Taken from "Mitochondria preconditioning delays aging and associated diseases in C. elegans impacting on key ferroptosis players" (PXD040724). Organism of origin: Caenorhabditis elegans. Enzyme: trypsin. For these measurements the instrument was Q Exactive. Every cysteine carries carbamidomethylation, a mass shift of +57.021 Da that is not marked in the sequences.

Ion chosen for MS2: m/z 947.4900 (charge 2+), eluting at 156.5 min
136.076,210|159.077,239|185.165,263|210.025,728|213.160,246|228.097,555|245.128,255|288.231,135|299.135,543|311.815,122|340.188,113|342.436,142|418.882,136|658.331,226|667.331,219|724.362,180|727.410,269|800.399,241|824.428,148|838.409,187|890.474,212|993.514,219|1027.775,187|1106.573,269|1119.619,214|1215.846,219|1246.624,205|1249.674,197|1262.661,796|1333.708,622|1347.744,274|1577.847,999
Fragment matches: 993.514 y8, 1106.573 y9, 1262.661 y11, 1577.847 y14, 159.077 b2, 1333.708 b13, 724.362 b14^2, 228.097 b3-H2O, 299.135 b4-H2O, 658.331 b13-H2O^2, 185.165 int. VI-CO, 213.160 int. VI, 245.128 int. PF
Likeliest peptide: SASAPFAGVIRFENDSLL (high, 90%)
Mods: none; Molecular formula: C85H132N22O27; Error: +1.2 ppm; Backbone bonds with an ion: 7 of 17; Order not fixed by the main ion series: S1-A2, S3-A4, P5-A7, G8-V9, R11-E13, D15-L18